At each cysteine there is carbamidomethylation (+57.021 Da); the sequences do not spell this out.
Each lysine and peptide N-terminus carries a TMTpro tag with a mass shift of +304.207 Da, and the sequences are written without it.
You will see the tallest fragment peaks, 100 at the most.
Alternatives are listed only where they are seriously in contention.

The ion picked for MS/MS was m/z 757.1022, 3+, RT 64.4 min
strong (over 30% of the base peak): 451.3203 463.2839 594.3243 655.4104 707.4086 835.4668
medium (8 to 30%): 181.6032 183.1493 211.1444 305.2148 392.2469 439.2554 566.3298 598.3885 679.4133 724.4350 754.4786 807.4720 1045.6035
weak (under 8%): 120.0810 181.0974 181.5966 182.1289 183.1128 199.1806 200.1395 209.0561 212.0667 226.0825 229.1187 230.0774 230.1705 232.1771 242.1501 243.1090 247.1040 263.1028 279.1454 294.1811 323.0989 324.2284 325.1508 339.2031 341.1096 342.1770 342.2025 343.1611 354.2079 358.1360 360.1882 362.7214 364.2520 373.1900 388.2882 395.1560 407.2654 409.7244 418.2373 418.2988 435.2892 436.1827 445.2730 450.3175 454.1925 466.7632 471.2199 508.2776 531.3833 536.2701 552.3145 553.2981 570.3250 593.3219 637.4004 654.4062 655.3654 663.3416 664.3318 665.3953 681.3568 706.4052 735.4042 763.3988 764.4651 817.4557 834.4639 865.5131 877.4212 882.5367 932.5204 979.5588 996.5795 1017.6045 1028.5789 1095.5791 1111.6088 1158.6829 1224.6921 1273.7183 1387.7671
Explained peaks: 120.0810 is imm. F, 183.1493 is int. PL-CO, 211.1444 is int. PL, 229.1187 is int. LD, 230.0774 is int. DN, 242.1501 is int. LQ, 243.1090 is int. NQ, 305.2148 is tag ion, 324.2284 is int. PLL, 339.2031 is int. LQP, 342.1770 is int. NQV, 342.2025 is int. LLD, 343.1611 is int. LDN, 358.1360 is int. DNQ, 364.2520 is a1, 373.1900 is int. MLQ, 392.2469 is b1, 435.2892 is a2, 439.2554 is int. PLLD, 445.2730 is b2-H2O, 451.3203 is y1, 463.2839 is b2, 471.2199 is int. LDNQ, 553.2981 is int. PLLDN, 566.3298 is a3, 594.3243 is b3, 598.3885 is y2, 637.4004 is y3-H2O, 655.4104 is y3, 679.4133 is a4, 681.3568 is int. PLLDNQ, 707.4086 is b4, 754.4786 is y4, 807.4720 is a5, 817.4557 is b5-H2O, 835.4668 is b5, 865.5131 is y5-NH3, 882.5367 is y5, 932.5204 is b6, 979.5588 is y6-NH3, 996.5795 is y6, 1017.6045 is a7, 1028.5789 is b7-NH3, 1045.6035 is b7, 1111.6088 is y7, 1158.6829 is b8, 1224.6921 is y8, 1273.7183 is b9, 1387.7671 is b10
Suggested sequence: SAMLQPLLDNQVGFK [99%]
PTMs: only the fixed ones | Chemical formula: C90[13C]14H171N21[15N]4O28S | Theoretical neutral mass: 2268.2797 Da | Share of listed intensity explained: 83% | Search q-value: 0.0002 | Protein: Proteasome subunit beta type-1 (Psmb1, O09061) | Residues: 169-183 | Neutral mass: 2268.285 Da | Cleavage: one end was not made by the enzyme | Residues whose order the peaks leave open: none

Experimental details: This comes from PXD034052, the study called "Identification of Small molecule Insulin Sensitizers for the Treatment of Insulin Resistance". Source species: Mus musculus. Recorded for this sample: multiplex: pooled TMTpro-16plex channels of mixed experimental conditions. Peptides were generated by digestion with trypsin. Instrument: Orbitrap Eclipse, HCD.